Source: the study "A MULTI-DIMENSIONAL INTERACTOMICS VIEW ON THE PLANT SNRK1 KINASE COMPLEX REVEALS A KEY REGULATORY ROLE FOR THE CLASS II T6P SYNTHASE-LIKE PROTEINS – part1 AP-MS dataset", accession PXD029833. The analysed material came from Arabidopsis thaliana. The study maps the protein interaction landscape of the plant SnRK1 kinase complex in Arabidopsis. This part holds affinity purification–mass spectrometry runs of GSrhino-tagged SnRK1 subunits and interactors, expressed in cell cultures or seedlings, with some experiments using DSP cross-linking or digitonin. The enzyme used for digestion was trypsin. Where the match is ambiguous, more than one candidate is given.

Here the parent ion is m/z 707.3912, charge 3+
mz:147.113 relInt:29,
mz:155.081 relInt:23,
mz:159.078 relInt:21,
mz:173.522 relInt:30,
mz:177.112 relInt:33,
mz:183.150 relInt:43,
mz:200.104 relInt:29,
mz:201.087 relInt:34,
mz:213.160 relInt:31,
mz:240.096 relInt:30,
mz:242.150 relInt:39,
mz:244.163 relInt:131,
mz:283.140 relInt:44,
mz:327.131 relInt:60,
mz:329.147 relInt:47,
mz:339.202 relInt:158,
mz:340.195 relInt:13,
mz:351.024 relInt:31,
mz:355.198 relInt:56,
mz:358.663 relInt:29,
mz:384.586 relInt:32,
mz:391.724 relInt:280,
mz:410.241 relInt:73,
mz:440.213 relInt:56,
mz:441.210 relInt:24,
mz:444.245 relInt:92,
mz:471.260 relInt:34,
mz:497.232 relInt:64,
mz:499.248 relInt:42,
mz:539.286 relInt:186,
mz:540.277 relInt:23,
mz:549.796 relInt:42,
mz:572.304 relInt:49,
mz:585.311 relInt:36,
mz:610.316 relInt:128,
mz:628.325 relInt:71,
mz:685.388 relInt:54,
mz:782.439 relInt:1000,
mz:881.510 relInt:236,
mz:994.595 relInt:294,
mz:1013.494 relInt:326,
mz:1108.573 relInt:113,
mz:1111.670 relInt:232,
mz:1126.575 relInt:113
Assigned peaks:
* 147.11 = y1 +K
* 244.16 = y2 +P
* 444.25 = y4 +AE
* 572.30 = y5 +Q
* 685.39 = y6 +L
* 782.44 = y7 +P
* 391.72 = y7^2
* 881.51 = y8 +V
* 994.60 = y9 +L
* 628.33 = b7
* 1013.49 = b11
* 1126.58 = b12 +I
* 355.20 = y3-H2O
* 327.13 = b4-H2O
* 440.21 = b5-H2O
* 497.23 = b6-H2O
* 610.32 = b7-H2O
* 1108.57 = b12-H2O
* 159.08 = a2
* 200.10 = int. QA
* 201.09 = int. AE
* 213.16 = int. LV
* 242.15 = int. LQ
* 329.15 = int. AEQ
* 339.20 = int. PLQ
* 410.24 = int. PLQA
* 539.29 = int. PLQAE
Peptide: EGTGLGIAEQGILVPLQAEPK
Match probability: 99%
Elemental formula: C94H158N24O31
Precursor error: -0.3 ppm
Explained intensity: 84%
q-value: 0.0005
Observed mass: 2119.152 Da
Order taken from the database: E1-I7, A8-G11, A18-E19